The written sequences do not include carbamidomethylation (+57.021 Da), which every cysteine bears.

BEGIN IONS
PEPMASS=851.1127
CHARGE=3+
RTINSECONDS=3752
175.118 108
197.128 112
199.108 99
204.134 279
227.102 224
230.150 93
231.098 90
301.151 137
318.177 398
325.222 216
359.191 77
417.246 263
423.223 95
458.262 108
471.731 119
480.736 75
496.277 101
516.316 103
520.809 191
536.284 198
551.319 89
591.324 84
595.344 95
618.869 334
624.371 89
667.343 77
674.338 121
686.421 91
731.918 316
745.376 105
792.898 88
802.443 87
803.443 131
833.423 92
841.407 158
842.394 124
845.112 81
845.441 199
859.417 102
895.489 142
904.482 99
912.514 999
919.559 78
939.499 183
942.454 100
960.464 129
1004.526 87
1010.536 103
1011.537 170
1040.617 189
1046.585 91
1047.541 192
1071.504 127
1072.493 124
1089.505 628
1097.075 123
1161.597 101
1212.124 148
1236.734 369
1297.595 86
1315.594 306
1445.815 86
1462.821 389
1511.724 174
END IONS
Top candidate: KTEVSEANTEPEPVKPEGLVVNGK
Est. probability: 0.99
Close rivals: none
PTMs: none
Calculated mass: 2550.3177 Da
Precursor error: -0.6 ppm
Intensity explained: 84%
Species: Mus musculus
Neutral mass: 2550.316 Da
Stretches of unproven order: S5-E6, P11-E12, P13-V14, P16-E17, G18-L19, G23-K24
Annotation:
ion	m/z
y(2)	204.134
y(3)	318.177
y(4)	417.246
y(5)	516.316
y(7)	686.421
y(9)	912.514
y(10)	1040.617
y(10)++	520.809
y(12)	1236.734
y(12)++	618.869
y(14)	1462.821
y(14)++	731.918
y(18)++	939.499
y(20)++	1047.541
y(21)++	1097.075
y(22)++	1161.597
y(23)++	1212.124
b(2)	230.150
b(3)	359.191
b(4)	458.262
b(6)	674.338
b(7)	745.376
b(8)	859.417
b(9)	960.464
b(9)++	480.736
b(10)	1089.505
b(12)	1315.594
b(14)	1511.724
y(3)-NH3	301.151
y(9)-NH3	895.489
y(14)-NH3	1445.815
b(8)-H2O	841.407
b(8)-NH3	842.394
b(9)-H2O	942.454
b(9)-H2O++	471.731
b(10)-H2O	1071.504
b(12)-H2O	1297.595
prec-H2O+++	845.112
prec-NH3+++	845.441
PV internal	197.128
EP-CO internal	199.108
EP internal	227.102
TE internal	231.098
PVK internal	325.222
PEPV internal	423.223
PEGLV internal	496.277
PEPVK internal	551.319
PEGLVV internal	595.344

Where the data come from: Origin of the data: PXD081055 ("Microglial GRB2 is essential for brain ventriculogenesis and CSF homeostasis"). Derived from Mus musculus. Sample details: material: whole brain; genotype: wild type (Grb2 fl/fl control). Proteins were proteolysed with trypsin. Peptides were fragmented with HCD and the spectra were recorded on Q Exactive Plus.